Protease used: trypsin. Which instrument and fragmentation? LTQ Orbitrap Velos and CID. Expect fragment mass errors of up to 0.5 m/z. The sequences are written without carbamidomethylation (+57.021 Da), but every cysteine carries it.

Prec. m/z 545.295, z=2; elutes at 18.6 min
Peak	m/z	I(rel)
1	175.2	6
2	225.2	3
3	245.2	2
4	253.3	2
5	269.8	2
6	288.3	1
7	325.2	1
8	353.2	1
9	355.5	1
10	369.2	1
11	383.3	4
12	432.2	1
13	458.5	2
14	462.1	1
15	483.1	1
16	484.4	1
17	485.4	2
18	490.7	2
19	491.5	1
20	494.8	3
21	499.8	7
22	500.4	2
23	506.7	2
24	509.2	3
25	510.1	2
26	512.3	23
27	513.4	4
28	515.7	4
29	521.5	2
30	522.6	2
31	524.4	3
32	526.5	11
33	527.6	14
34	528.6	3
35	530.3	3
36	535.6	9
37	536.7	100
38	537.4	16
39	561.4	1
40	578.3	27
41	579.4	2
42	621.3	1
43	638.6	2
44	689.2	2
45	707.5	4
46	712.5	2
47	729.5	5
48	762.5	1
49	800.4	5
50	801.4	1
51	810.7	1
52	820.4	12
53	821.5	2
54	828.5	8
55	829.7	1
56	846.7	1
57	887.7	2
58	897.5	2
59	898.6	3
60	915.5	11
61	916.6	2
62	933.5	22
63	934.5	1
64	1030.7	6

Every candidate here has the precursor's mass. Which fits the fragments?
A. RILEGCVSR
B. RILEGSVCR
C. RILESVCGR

Candidate A: RILEGCVSR. b and y ions that find a matching peak: 13 for A, 11 for B and 11 for C.

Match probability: 99%
Peak identities: y1 +R 175.2, y5 578.3, y6 +E 707.5, y7 +L 820.4, y8 +I 933.5, b3 +RIL 383.3, b4 +E 512.3, b6 +GC 729.5, b7 +V 828.5, b8 +S 915.5, y2-NH3 245.2, b6-NH3 712.5, b8-H2O 897.5, b8-NH3 898.6, a7 800.4, prec-H2O++ 536.7, b4 iso1 513.4, y5 iso1 579.4, y7 iso1 821.5, b7 iso1 829.7, b8 iso1 916.6, y8 iso1 934.5